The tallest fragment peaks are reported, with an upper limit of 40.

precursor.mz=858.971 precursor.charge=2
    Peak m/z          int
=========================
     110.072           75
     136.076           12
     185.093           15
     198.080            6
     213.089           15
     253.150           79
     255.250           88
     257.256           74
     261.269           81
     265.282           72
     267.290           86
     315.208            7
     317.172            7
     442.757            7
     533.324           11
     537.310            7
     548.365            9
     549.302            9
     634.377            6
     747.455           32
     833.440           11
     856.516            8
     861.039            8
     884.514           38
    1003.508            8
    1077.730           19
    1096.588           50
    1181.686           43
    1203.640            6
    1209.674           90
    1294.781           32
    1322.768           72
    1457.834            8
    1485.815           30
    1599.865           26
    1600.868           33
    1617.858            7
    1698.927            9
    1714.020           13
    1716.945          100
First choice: (+304.21)-LDTLHPDLIYNV (90%)
Modifications: a TMTpro tag on the N-terminus
Formula: C73[13C]7H126N16[15N]2O23
Calculated monoisotopic mass: 1715.9419 Da
Backbone bonds with an ion: 9 of 11
Protein: Coronin (Coro1b, G3I3Z5)
Position in protein: 171-182
Protein's organism: Cricetulus griseus
Observed mass: 1715.927 Da
Cleavage: one end was not made by the enzyme
Residues whose order the peaks leave open: L1-D2, P6-D7
Fragment assignments:
  110.072 imm. H
  136.076 imm. Y
  533.324 b2
  634.377 b3
  747.455 b4
  833.440 y7
  856.516 a5
  884.514 b5
  1096.588 b7
  1181.686 a8
  1209.674 b8
  1322.768 b9
  1457.834 a10
  1485.815 b10
  1599.865 b11
  1600.868 b11 13C
  1716.945 parent

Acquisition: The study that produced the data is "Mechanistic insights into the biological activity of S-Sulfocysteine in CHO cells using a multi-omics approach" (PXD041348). Material from Cricetulus griseus was analysed. Sample details: run type: fraction series; strain: CHO-K1 GS; material: cells; extract: tryptic peptides, high pH reversed-phase fraction; fraction: fraction 3. Enzyme used for proteolysis: trypsin. These spectra were measured on timsTOF Pro.